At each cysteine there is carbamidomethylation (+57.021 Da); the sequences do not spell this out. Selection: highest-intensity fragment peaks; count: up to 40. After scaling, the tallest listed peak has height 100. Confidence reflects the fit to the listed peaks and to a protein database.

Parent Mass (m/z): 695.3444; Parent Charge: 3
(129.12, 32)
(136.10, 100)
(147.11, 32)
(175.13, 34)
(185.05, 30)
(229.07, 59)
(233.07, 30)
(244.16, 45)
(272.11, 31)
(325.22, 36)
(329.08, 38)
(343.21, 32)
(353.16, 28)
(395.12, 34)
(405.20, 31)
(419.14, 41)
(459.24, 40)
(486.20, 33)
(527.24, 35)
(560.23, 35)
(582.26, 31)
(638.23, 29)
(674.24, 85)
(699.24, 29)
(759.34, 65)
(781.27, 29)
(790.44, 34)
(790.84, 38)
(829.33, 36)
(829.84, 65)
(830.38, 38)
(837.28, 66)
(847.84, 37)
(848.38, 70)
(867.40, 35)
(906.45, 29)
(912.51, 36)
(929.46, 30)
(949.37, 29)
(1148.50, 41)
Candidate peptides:
* RQQM[Oxidation]NYVLESNFVSQPK (prob. 99%)
Precursor mass error: -2.1 ppm
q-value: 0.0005
Source protein: Short-chain dehydrogenase/reductase SDR (Tery_3453, Q10YX9)
Location: 206-222
Organism: Trichodesmium erythraeum
Identified fragments: 147.11 -> y1, 244.16 -> y2, 459.24 -> y4, 353.16 -> y6++, 906.45 -> y8, 1148.50 -> y10, 560.23 -> b4, 674.24 -> b5, 837.28 -> b6, 419.14 -> b6++, 129.12 -> a1, 136.10 -> imm(Y)

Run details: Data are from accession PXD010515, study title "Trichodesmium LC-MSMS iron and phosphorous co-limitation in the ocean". Source species: Trichodesmium erythraeum IMS101. Conditions of this sample: strain: IMS101. The proteins were cleaved with trypsin. Instrument: Orbitrap Fusion. Expect fragment mass errors of up to 0.5 m/z.